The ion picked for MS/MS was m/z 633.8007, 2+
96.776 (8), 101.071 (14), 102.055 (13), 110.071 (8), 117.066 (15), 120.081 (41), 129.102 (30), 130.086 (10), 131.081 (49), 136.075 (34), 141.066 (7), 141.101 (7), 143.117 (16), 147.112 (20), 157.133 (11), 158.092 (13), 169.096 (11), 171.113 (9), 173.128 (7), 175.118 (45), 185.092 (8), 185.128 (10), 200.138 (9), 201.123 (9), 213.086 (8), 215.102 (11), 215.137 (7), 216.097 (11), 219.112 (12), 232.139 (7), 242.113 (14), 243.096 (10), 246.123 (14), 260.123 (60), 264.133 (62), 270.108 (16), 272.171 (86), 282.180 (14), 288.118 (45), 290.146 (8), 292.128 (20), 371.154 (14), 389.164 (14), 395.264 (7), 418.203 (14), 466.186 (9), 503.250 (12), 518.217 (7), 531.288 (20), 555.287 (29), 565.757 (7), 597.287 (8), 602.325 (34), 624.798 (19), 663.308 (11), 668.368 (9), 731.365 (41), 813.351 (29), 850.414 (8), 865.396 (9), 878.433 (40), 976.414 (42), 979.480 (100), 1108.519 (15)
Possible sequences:
#1 [Carbamidomethyl]-TETFEALQDR (leaning, 80%)
Ions assigned:
y8	979.48
a2	260.12
a1	131.08
y1	175.12
b2	288.12
imm(F)	120.08
y6	731.37
y7	878.43
y5	602.33
y4	531.29
precursor-H2O²⁺	624.80
b2-H2O	270.11
y9	1108.52
b3	389.16
imm(Q)	101.07
b3-H2O	371.15
y3	418.20
y1-NH3	158.09
imm(E)	102.06
int. AL-CO	157.13
int. AL	185.13
y2	290.15
b4-H2O	518.22

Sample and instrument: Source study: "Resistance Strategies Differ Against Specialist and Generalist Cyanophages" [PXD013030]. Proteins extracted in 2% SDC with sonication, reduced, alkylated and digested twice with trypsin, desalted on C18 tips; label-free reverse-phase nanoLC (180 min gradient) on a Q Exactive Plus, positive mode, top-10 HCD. Sample details: organism: Synechococcus; treatment: cyanophage infection. Protease: trypsin. Fragmentation was carried out by HCD.